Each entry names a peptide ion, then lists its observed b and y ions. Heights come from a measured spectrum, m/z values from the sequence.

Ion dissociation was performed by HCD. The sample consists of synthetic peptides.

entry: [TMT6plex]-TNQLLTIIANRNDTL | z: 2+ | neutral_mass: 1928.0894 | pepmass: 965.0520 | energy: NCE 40
ProductMz|Height|Ion
331.218|350|b1
445.261|380|b2
573.319|999|b3
618.321|90|y5
686.403|619|b4
799.488|490|b5
803.401|180|y7
848.981|190|b13++
900.535|470|b6
916.485|200|y8
1013.619|230|b7
1029.569|190|y9
1130.616|270|y10
1243.700|210|y11
//

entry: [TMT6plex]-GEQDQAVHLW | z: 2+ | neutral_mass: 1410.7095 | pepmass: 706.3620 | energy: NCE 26
ProductMz|Height|Ion
205.097|10|y1
318.181|50|y2
416.234|10|b2
455.240|160|y3
544.293|10|b3
547.775|999|b8++
554.309|20|y4
604.317|569|b9++
625.346|10|y5
659.320|100|b4
753.404|30|y6
787.378|50|b5
858.415|210|b6
957.484|599|b7
1094.543|50|b8
//

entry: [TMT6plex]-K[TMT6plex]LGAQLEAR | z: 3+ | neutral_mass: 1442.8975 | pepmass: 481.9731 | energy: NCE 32
ProductMz|Height|Ion
175.119|230|y1
246.156|719|y2
294.218|90|b1++
350.760|70|b2++
375.199|20|y3
379.270|60|b3++
414.789|80|b4++
478.818|420|b5++
488.283|20|y4
535.360|320|b6++
587.428|10|b1
599.882|999|b7++
616.341|30|y5
635.400|140|b8++
687.378|40|y6
744.400|90|y7
857.484|80|y8
956.629|10|b5
//

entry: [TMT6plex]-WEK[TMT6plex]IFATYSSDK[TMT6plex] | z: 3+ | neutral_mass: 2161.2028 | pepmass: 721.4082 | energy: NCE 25
ProductMz|Height|Ion
376.276|749|y1
416.250|60|b1
451.779|110|b3++
491.303|160|y2
508.321|380|b4++
545.292|120|b2
578.335|330|y3
581.855|609|b5++
617.373|809|b6++
665.367|679|y4
667.897|909|b7++
749.429|809|b8++
792.945|599|b9++
828.430|370|y5
836.461|130|b10++
873.988|150|y11++
893.974|999|b11++
929.478|430|y6
1000.515|350|y7
1147.583|200|y8
//